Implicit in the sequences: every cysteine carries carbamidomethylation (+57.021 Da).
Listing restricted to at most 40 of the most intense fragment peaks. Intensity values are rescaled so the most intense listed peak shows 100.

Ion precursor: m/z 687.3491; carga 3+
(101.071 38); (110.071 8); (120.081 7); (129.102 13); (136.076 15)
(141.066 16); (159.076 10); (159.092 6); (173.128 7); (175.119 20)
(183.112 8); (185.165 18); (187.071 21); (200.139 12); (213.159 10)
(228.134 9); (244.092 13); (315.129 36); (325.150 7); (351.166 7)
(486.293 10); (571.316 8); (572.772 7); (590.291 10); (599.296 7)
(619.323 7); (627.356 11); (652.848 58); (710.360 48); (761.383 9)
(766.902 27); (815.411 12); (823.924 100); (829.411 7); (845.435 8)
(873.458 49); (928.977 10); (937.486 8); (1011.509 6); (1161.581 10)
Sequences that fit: {"ADQVNIDYLMNRPQNLR": "high"}
Modifications: none
Formula: C87H142N28O28S
Calculated mass: 2059.0269 Da
Mass error: -0.7 ppm
Share of listed intensity explained: 74%
Cleavages seen: 9 of 16
Protein match: A-kinase anchor protein 4 (AKAP4, Q5JQC9)
Species: Homo sapiens
Observed mass: 2059.025 Da
Residues whose order the peaks leave open: A1-D2, L9-R12, P13-L16
Peak annotations:
(101.071 38) imm(Q); (110.071 8) none; (120.081 7) none; (129.102 13) none; (136.076 15) imm(Y)
(141.066 16) none; (159.076 10) a2; (159.092 6) none; (173.128 7) none; (175.119 20) y1
(183.112 8) none; (185.165 18) none; (187.071 21) b2; (200.139 12) int. QV-CO; (213.159 10) none
(228.134 9) int. QV; (244.092 13) int. DQ; (315.129 36) b3; (325.150 7) none; (351.166 7) none
(486.293 10) none; (571.316 8) y9++; (572.772 7) none; (590.291 10) none; (599.296 7) none
(619.323 7) none; (627.356 11) y5; (652.848 58) y10++; (710.360 48) y11++; (761.383 9) none
(766.902 27) y12++; (815.411 12) y13-NH3++; (823.924 100) y13++; (829.411 7) none; (845.435 8) none
(873.458 49) y14++; (928.977 10) y15-NH3++; (937.486 8) y15++; (1011.509 6) y8-NH3; (1161.581 10) none

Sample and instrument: In terms of species, the sample is from Homo sapiens. Recorded for this sample: material: ejaculated spermatozoa. The fragmentation method was HCD.